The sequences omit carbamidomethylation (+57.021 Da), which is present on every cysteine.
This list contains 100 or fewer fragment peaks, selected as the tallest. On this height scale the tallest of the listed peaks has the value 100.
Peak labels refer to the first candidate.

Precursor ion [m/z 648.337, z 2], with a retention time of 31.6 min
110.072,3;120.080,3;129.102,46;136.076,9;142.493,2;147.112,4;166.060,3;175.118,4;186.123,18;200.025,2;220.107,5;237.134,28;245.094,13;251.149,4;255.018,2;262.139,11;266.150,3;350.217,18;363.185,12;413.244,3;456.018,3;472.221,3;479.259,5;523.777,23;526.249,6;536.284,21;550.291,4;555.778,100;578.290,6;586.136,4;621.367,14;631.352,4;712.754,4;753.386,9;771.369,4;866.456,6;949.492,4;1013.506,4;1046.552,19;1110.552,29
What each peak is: y9 2+ (555.778), y1-H2O (129.102), y9 (1110.552), y9-CH4SO 2+ (523.777), y9-CH4SO (1046.552), b2 (186.123), internal PM[+15.9949] (245.094), y3 (363.185), y2 (262.139), immonium Y (136.076), y6 (753.386), y7 (866.456), y4 (526.249), y8-CH4SO (949.492), y8 (1013.506), y1 (147.112), internal PM[+15.9949]IN (472.221), b3-NH3 (266.150)
Candidates:
- GKPM[+15.9949]INLYTDK, probability 0.99
Formula: C57H94N14O18S
Share of listed intensity explained: 69%
Cleavages seen: 8 of 10
Source protein: TATA-binding protein-associated factor 2N (TAF15, Q92804)
Residues: 267-277
Taxon: Homo sapiens
Observed mass: 1294.659 Da
Residues the ladder does not order: G1-K2, N6-L7

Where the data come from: Sample organism: Homo sapiens. Fragmentation: HCD.